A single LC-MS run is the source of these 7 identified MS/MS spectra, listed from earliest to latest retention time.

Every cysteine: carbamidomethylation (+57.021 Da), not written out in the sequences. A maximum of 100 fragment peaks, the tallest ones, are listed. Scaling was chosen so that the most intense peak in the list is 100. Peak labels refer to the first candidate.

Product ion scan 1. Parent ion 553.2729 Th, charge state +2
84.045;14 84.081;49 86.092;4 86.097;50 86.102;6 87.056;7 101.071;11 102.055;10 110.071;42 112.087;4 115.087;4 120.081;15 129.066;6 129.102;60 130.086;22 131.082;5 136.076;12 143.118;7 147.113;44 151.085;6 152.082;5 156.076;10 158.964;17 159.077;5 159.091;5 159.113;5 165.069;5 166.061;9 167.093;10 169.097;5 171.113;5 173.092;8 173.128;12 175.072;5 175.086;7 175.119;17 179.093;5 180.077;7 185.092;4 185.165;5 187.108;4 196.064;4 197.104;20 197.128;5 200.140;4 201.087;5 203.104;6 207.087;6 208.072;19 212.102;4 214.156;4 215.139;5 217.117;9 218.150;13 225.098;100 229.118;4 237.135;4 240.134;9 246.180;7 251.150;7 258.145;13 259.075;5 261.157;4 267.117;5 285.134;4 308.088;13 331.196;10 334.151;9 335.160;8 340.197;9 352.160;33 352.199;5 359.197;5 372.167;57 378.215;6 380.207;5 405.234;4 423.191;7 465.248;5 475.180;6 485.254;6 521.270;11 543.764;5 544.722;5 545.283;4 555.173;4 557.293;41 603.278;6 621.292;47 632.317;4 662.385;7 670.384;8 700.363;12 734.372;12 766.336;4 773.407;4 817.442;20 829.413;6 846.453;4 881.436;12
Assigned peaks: {"147.113": "y1 +K", "423.191": "y3 +M[Oxidation]E", "621.292": "y5 +PT", "734.372": "y6 +I", "881.436": "y7 +F", "225.098": "b2 +SH", "372.167": "b3 +F", "485.254": "b4 +I", "129.102": "y1-H2O", "130.086": "y1-NH3", "258.145": "y2-H2O", "557.293": "y5-CH4SO", "603.278": "y5-H2O", "817.442": "y7-CH4SO", "207.087": "b2-H2O", "197.104": "a2", "521.270": "parent-CH4SO^2", "84.045": "E-H2O immonium", "84.081": "K-NH3 immonium", "86.097": "L/I immonium", "102.055": "E immonium", "110.071": "H immonium", "120.081": "F immonium"}
Ranked matches: {"SHFIPTM[Oxidation]EK": "99%"}
Modifications: oxidation on M7
Chemical formula: C49H76N12O15S

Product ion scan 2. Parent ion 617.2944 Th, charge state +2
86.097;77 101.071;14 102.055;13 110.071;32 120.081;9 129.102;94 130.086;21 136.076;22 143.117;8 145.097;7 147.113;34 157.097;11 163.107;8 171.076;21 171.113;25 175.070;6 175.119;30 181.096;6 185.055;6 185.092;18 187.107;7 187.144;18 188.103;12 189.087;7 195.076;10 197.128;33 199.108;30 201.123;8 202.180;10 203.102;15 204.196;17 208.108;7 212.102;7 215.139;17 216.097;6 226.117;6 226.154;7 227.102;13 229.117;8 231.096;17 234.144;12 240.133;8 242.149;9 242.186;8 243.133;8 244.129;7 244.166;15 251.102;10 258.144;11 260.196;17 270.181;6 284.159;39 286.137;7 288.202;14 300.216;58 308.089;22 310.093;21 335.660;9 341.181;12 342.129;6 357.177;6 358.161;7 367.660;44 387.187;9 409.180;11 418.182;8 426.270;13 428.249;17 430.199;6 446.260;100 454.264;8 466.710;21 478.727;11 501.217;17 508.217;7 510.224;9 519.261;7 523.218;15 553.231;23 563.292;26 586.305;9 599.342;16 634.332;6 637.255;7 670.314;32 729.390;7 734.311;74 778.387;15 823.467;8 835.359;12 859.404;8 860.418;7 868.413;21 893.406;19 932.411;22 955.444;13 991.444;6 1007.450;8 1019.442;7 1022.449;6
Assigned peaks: {"175.119": "y1 +R", "508.217": "y4 +EM[Oxidation]G", "637.255": "y5 +E", "734.311": "y6 +P", "367.660": "y6^2", "835.359": "y7 +T", "418.182": "y7^2", "932.411": "y8 +P", "466.710": "y8^2", "1019.442": "y9 +S", "510.224": "y9^2", "215.139": "b2 +LT", "670.314": "y6-CH4SO", "335.660": "y6-CH4SO^2", "409.180": "y7-H2O^2", "868.413": "y8-CH4SO", "955.444": "y9-CH4SO", "501.217": "y9-H2O^2", "197.128": "b2-H2O", "284.159": "b3-H2O", "187.144": "a2", "286.137": "int(TSP)", "387.187": "int(TSPT)", "86.097": "L/I immonium", "102.055": "E immonium"}
Ranked matches: {"LTSPTPEEM[Oxidation]GR": "99%"}
Modifications: oxidation on M9
Chemical formula: C50H84N14O20S

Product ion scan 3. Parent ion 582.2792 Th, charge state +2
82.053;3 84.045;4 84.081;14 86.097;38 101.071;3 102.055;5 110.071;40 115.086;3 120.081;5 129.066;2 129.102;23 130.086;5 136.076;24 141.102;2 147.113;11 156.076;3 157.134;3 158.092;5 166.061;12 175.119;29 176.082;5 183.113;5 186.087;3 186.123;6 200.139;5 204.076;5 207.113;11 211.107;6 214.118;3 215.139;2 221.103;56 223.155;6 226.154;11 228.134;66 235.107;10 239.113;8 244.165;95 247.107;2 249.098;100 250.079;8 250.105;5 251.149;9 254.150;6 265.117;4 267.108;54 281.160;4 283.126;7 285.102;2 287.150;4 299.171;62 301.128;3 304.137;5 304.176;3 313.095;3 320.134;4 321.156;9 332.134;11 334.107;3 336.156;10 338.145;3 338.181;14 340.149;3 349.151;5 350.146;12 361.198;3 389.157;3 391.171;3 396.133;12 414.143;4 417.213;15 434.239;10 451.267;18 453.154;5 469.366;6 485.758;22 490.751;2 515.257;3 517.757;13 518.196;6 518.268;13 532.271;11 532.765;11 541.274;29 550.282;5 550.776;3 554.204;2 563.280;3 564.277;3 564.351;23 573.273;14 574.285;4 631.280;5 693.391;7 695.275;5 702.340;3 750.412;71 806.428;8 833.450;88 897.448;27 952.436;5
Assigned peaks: {"175.119": "y1 +R", "338.181": "y2 +Y", "451.267": "y3 +L", "564.351": "y4 +I", "693.391": "y5 +E", "750.412": "y6 +G", "897.448": "y7 +M[Oxidation]", "517.757": "y8^2 +H", "267.108": "b2 +EH", "414.143": "b3 +M[Oxidation]", "158.092": "y1-NH3", "321.156": "y2-NH3", "434.239": "y3-NH3", "833.450": "y7-CH4SO", "485.758": "y8-CH4SO^2", "249.098": "b2-H2O", "350.146": "b3-CH4SO", "396.133": "b3-H2O", "453.154": "b4-H2O", "695.275": "b6-H2O", "102.055": "a1", "239.113": "a2", "550.282": "parent-CH4SO^2", "573.273": "parent-H2O^2", "334.107": "int(M[Oxidation]GE)", "84.045": "E-H2O immonium", "86.097": "L/I immonium", "110.071": "H immonium", "136.076": "Y immonium"}
Ranked matches: {"EHM[Oxidation]GEILYR": "99%"}
Modifications: oxidation on M3
Chemical formula: C50H78N14O16S

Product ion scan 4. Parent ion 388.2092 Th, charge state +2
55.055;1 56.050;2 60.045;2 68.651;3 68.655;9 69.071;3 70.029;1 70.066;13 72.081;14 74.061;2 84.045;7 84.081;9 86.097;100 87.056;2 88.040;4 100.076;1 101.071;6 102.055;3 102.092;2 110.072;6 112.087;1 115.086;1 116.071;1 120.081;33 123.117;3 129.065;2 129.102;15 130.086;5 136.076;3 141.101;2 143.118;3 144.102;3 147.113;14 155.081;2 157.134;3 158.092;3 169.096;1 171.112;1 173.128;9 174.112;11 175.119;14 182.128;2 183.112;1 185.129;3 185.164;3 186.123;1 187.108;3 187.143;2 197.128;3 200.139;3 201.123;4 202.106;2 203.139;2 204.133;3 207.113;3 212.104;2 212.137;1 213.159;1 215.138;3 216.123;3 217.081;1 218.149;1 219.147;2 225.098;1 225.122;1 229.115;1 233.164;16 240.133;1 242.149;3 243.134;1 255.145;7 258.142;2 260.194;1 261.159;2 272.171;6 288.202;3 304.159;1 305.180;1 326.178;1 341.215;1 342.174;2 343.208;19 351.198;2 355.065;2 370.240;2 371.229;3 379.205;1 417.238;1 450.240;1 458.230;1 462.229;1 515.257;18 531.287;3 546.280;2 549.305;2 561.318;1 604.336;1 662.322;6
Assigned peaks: {"175.119": "y1 +R", "272.171": "y2 +P", "343.208": "y3 +A", "515.257": "y5 +GD", "662.322": "y6 +F", "261.159": "b2 +IF", "158.092": "y1-NH3", "255.145": "y2-NH3", "326.178": "y3-NH3", "233.164": "a2", "379.205": "parent-H2O^2", "141.101": "int(AP-CO)", "169.096": "int(AP)", "70.066": "P immonium", "86.097": "L/I immonium", "88.040": "D immonium", "112.087": "R-NH3 immonium", "120.081": "F immonium"}
Ranked matches: {"IFGDAPR": "98%"}
Modifications: none
Chemical formula: C35H54N10O10

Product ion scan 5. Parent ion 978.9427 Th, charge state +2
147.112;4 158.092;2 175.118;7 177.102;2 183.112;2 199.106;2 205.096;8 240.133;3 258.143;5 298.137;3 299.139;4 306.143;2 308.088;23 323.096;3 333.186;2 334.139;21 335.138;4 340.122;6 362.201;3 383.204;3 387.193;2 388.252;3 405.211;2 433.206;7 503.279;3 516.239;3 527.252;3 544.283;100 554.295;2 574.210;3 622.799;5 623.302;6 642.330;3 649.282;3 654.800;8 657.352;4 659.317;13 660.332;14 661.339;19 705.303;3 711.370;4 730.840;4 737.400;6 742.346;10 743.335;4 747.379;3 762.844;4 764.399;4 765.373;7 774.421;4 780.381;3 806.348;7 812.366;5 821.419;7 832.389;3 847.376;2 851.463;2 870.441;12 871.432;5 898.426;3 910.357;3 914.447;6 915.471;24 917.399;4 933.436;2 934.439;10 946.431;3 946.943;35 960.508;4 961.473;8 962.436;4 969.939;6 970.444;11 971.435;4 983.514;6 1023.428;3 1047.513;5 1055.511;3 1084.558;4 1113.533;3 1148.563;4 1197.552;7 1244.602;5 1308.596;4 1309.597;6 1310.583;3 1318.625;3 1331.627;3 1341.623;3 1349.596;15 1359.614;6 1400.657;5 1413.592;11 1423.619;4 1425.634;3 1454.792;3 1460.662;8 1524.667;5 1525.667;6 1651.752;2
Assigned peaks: {"175.118": "y1 +R", "333.186": "y3 +TG", "544.283": "y5 +PN", "659.317": "y6 +D", "806.348": "y7 +M[Oxidation]", "934.439": "y8 +K", "1047.513": "y9 +I", "1148.563": "y10 +T", "1308.596": "y11 +C", "654.800": "y11^2", "1423.619": "y12 +D", "1524.667": "y13 +T", "762.844": "y13^2", "812.366": "y14^2 +V", "205.096": "b2 +FG", "334.139": "b3 +E", "433.206": "b4 +V", "649.282": "b6 +TD", "910.357": "b8 +CT", "1023.428": "b9 +I", "1413.592": "b12 +KM[Oxidation]D", "158.092": "y1-NH3", "527.252": "y5-NH3", "742.346": "y7-CH4SO", "870.441": "y8-CH4SO", "917.399": "y8-NH3", "1244.602": "y11-CH4SO", "622.799": "y11-CH4SO^2", "1460.662": "y13-CH4SO", "730.840": "y13-CH4SO^2", "516.239": "b5-H2O", "1349.596": "b12-CH4SO", "177.102": "a2", "306.143": "a3", "405.211": "a4", "946.943": "parent-CH4SO^2", "969.939": "parent-H2O^2", "623.302": "y11-CH4SO^2+i", "970.444": "parent-H2O^2+i", "1309.597": "y11+i", "1525.667": "y13+i"}
Ranked matches: {"FGEVTDCTIKM[Oxidation]DPNTGR": "99%"}
Modifications: oxidation on M11
Chemical formula: C80H129N23O30S2

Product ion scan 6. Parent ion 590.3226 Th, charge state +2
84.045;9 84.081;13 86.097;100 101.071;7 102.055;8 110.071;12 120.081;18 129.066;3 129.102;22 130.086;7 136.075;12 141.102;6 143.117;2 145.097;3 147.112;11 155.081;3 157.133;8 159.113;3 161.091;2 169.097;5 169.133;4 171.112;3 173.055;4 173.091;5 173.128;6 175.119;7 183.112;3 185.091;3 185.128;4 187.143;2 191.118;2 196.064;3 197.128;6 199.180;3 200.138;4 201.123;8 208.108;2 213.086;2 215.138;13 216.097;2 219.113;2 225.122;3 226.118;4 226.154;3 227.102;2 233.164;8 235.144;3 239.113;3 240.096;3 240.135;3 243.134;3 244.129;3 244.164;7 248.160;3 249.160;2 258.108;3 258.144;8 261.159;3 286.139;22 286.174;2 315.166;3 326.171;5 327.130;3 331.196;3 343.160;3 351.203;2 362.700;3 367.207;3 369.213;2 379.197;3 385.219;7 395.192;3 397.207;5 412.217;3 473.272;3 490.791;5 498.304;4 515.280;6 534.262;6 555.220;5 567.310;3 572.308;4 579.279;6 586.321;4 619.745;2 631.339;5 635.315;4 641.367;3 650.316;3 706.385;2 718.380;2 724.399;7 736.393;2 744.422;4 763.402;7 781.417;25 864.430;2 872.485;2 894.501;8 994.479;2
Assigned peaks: {"147.112": "y1 +K", "248.160": "y2 +T", "385.219": "y3 +H", "498.304": "y4 +L", "724.399": "y6 +PE", "362.700": "y6^2", "781.417": "y7 +G", "894.501": "y8 +I", "173.055": "b2 +DG", "286.139": "b3 +L", "129.102": "y1-H2O", "130.086": "y1-NH3", "367.207": "y3-H2O", "706.385": "y6-H2O", "763.402": "y7-H2O", "258.144": "a3", "397.207": "int(IGPE)", "84.045": "E-H2O immonium", "84.081": "K-NH3 immonium", "86.097": "L/I immonium", "102.055": "E immonium", "110.071": "H immonium"}
Ranked matches: {"DGLIGPELHTK": "99%"}
Modifications: none
Chemical formula: C52H86N14O17

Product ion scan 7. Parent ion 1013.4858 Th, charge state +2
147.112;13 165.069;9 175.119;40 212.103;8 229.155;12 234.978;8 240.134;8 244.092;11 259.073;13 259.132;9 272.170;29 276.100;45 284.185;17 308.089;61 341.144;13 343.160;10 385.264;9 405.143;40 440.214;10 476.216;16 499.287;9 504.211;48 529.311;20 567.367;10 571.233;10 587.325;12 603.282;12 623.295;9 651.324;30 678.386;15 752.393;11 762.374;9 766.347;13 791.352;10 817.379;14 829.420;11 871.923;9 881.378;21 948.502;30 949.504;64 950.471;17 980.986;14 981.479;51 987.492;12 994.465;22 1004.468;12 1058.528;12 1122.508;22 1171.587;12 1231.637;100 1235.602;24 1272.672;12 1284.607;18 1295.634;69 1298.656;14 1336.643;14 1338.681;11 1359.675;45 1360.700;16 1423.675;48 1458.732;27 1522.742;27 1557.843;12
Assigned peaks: {"175.119": "y1 +R", "651.324": "y6", "766.347": "y7 +D", "881.378": "y8 +D", "994.465": "y9 +I", "1122.508": "y10 +Q", "1235.602": "y11 +L", "1336.643": "y12 +T", "1423.675": "y13 +S", "1522.742": "y14 +V", "276.100": "b2 +M[Oxidation]Q", "405.143": "b3 +E", "504.211": "b4 +V", "603.282": "b5 +V", "791.352": "b7 +ST", "587.325": "y6-CH4SO", "817.379": "y8-CH4SO", "1359.675": "y13-CH4SO", "212.103": "b2-CH4SO", "259.073": "b2-NH3", "341.144": "b3-CH4SO", "440.214": "b4-CH4SO", "476.216": "a4", "981.479": "parent-CH4SO^2", "1004.468": "parent-H2O^2"}
Ranked matches: {"M[Oxidation]QEVVSTLQIDDGSGM[Oxidation]KR": "99%"}
Modifications: oxidation on M1 and oxidation on M16
Chemical formula: C81H140N24O32S2

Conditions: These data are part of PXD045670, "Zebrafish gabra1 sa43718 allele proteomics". Derived from Danio rerio. Conditions of this sample: material: whole brain homogenate. Peptides were produced with trypsin as the protease. Run on Q Exactive.